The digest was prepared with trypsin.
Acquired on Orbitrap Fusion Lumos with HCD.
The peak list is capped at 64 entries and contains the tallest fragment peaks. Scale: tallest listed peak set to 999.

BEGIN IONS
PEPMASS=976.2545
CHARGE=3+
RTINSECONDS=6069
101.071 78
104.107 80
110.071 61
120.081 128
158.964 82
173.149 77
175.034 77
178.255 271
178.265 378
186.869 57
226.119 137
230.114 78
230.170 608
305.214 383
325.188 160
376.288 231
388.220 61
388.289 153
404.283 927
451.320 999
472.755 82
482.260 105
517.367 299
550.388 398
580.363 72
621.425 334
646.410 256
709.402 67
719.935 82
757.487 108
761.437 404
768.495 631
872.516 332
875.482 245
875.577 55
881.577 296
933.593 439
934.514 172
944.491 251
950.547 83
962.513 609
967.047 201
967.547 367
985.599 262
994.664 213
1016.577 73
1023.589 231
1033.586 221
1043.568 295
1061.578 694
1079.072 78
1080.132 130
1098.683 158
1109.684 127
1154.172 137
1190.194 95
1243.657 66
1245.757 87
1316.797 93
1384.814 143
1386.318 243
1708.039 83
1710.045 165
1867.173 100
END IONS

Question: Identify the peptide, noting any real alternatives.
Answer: (+304.21)-VLEDNSVPQVK(+304.21)DIIFAVK(+304.21), very strong

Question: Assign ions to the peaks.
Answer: [(101.071, "Imm-Q"), (120.081, "Imm-F"), (226.119, "PQ internal"), (305.214, "intact tag"), (325.188, "VPQ internal"), (376.288, "a1"), (404.283, "b1"), (451.320, "y1"), (517.367, "b2"), (550.388, "y2"), (621.425, "y3"), (646.410, "b3"), (757.487, "PQVK(+304.21) internal"), (761.437, "b4"), (768.495, "y4"), (872.516, "PQVK(+304.21)D internal"), (875.482, "b5"), (881.577, "y5"), (933.593, "y11^2+"), (934.514, "a6"), (962.513, "b6"), (967.047, "b12^2+"), (967.547, "b12^2+ isotope"), (985.599, "PQVK(+304.21)DI internal"), (994.664, "y6"), (1023.589, "b13^2+"), (1033.586, "a7"), (1043.568, "b7-H2O"), (1061.578, "b7"), (1080.132, "b14^2+"), (1109.684, "y7")]

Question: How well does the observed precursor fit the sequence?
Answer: The calculated m/z equals 976.2526; accordingly, the error equals +1.9 ppm.